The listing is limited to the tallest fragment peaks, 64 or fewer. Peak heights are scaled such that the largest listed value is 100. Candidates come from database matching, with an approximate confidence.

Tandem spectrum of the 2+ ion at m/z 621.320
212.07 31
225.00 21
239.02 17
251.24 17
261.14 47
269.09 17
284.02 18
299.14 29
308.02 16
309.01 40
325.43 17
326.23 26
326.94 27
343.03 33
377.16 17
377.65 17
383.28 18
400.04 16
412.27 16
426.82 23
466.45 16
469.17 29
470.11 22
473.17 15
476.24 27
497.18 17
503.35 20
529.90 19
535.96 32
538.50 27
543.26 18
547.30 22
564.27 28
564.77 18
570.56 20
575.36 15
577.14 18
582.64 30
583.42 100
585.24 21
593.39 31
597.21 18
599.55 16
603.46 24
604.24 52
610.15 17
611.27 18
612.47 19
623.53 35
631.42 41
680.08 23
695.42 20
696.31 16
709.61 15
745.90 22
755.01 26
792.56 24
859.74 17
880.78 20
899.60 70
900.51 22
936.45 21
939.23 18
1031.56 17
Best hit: NPMGFLLEAIH [secure, 99%]
Formula: C57H88N14O15S | Calculated monoisotopic mass: 1240.6274 Da | Share of listed intensity explained: 23% | Bonds covered: 7 of 10 | Peptide ends: one end was not made by the enzyme | Residues the ladder does not order: N1-P2, E8-A9, I10-H11
Peak labels:
* 269.09 = y2
* 469.17 = y4
* 582.64 = y5
* 695.42 = y6
* 899.60 = y8
* 212.07 = b2
* 343.03 = b3
* 400.04 = b4
* 547.30 = b5
* 326.23 = b3-NH3
* 564.27 = y10 2+ or y5-H2O
* 612.47 = precursor-H2O 2+
* 900.51 = y8 13C

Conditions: Sample organism: Arabidopsis thaliana. Conditions of this sample: genotype: DCS5 overexpression (YFP tag); treatment: immunoprecipitation bait DCS5 (YFP tag). Digestion of the proteins employed trypsin. Precursors were fragmented using HCD; instrument: Orbitrap Fusion. Fragment masses are of low resolution, good to about 0.5 m/z.